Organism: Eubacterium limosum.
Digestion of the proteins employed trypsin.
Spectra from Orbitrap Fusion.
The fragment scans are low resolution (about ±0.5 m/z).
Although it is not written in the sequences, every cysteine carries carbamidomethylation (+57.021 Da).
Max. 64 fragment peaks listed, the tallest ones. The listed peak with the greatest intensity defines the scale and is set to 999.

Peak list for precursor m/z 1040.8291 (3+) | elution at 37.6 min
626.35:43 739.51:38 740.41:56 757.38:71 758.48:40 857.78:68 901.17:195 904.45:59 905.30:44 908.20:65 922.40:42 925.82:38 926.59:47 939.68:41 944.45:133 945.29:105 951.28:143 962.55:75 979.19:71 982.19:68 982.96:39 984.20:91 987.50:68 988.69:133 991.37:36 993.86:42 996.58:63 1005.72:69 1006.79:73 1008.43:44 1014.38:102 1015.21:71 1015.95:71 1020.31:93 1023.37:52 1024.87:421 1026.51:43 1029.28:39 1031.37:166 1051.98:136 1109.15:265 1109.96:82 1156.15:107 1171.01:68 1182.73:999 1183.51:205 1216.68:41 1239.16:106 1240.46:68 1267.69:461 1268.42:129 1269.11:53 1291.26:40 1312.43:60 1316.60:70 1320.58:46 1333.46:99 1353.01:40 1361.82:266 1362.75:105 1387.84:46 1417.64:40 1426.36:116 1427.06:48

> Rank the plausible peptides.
{"GIVEGMGIFDDVSSPTYTLVNAYEDGDKK": "99%"}

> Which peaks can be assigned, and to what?
b8 = 757.38, y16^2 = 901.17, b9 = 904.45, b9 M+1 = 905.30, y17^2 = 944.45, y26^3 = 951.28, y27^3 = 984.20, y19^2 = 1051.98, y20^2 = 1109.15, y21^2 = 1182.73, y22^2 = 1239.16, y23^2 = 1267.69, b13 = 1320.58, y24^2 = 1333.46, y25^2 = 1361.82, y26^2 = 1426.36

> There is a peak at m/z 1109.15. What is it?
The m/z 1109.15 peak is y20^2, meaning the last 20 residues (DDVSSPTYTLVNAYEDGDKK), charge 2+.

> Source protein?
tRNA threonylcarbamoyladenosine biosynthesis protein TsaE (tsaE, A0ABT5UUR7), residues 46 to 74 (not unique: other genes encoding it, 1).

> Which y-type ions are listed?
y16, y17, y19, y20, y21, y22, y23, y24, y25, y26 and y27.